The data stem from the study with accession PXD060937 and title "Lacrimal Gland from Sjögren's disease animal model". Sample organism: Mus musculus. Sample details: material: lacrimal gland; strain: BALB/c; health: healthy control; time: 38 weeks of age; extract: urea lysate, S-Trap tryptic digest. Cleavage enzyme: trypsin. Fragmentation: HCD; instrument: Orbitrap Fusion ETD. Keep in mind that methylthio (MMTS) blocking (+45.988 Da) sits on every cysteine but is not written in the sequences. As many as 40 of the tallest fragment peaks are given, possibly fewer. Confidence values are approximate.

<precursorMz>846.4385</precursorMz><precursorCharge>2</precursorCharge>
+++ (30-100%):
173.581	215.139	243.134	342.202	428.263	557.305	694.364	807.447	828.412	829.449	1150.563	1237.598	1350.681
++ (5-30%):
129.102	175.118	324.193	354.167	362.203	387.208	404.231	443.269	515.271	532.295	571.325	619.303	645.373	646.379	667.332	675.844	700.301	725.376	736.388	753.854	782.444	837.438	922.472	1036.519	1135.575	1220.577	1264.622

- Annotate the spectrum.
  y1 (175.118); a2 (215.139); b2 (243.134); b3-H2O (324.193); b3 (342.202); y7²⁺ (404.231); y4 (428.263); y5 (557.305); y11²⁺ (619.303); y12-NH3²⁺ (667.332); y12²⁺ (675.844); y6 (694.364); y13²⁺ (725.376); y7 (807.447); precursor-H2O²⁺ (837.438); y8 (922.472); y9 (1036.519); b10 (1135.575); y10 (1150.563); y11-NH3 (1220.577); y11 (1237.598); b11 (1264.622); y12 (1350.681)

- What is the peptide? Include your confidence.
  ELVLSNNDLHEPGVR (prob. 0.99)

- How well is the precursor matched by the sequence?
  The m/z should be 846.4392 in theory, so the error is -0.8 ppm.

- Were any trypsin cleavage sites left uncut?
  No.

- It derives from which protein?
  Ribonuclease inhibitor (Rnh1, Q91VI7), residues 169 to 183.

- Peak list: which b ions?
  b2, b3, b10 and b11.